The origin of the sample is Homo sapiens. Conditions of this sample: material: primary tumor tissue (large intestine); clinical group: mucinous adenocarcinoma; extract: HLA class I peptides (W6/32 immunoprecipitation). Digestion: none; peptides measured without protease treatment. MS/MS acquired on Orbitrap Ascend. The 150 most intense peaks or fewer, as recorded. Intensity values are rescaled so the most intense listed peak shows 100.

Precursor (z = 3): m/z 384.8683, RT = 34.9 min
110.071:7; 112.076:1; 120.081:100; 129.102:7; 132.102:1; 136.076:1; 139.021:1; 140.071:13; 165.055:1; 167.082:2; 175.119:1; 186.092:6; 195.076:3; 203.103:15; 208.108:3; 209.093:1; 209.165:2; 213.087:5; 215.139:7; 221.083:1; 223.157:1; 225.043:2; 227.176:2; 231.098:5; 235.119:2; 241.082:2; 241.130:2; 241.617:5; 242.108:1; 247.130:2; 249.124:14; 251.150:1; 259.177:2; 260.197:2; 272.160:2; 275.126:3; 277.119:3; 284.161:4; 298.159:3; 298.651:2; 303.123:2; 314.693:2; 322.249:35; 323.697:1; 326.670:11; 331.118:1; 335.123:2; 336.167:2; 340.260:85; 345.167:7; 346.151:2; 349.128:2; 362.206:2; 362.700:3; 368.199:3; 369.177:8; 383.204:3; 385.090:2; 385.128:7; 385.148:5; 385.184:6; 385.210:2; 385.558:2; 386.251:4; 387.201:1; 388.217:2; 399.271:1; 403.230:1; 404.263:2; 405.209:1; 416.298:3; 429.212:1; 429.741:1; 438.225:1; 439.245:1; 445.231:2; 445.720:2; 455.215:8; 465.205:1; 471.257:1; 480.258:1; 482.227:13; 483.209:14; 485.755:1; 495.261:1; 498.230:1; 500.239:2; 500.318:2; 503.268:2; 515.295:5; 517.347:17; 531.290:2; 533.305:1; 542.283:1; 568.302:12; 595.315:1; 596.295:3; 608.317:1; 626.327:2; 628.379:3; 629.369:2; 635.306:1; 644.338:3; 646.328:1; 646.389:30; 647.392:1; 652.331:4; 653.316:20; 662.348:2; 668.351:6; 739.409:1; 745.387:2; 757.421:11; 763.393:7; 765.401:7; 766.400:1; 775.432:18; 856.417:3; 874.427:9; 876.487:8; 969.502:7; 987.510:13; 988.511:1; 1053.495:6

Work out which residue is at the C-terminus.
L/I, that is, leucine or isoleucine.

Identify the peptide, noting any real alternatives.
  FETEETRKI (confidence 99%)

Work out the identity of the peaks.
120.081 = immonium F | 132.102 = y1 | 249.124 = a2 | 259.177 = y4^2+ | 260.197 = y2 | 277.119 = b2 | 314.693 = y5-H2O^2+ | 323.697 = y5^2+ | 386.251 = int TRK | 387.201 = int ETR | 388.217 = y6^2+ | 399.271 = y3-NH3 | 416.298 = y3 | 429.741 = y7-H2O^2+ | 500.318 = y4-NH3 | 503.268 = y8^2+ | 515.295 = int ETRK | 517.347 = y4 | 628.379 = y5-H2O | 629.369 = y5-NH3 | 646.389 = y5 | 647.392 = y5 13C | 757.421 = y6-H2O | 775.432 = y6 | 876.487 = y7 | 987.510 = y8-H2O | 988.511 = y8-H2O 13C

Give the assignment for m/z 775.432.
m/z 775.432 = y6; the last 6 residues (EETRKI), charge 1+.

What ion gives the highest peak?
The peak at m/z 120.081 comes from immonium F, that is, the immonium ion of phenylalanine.

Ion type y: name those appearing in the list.
y1, y2, y3, y4, y5, y6, y7 and y8.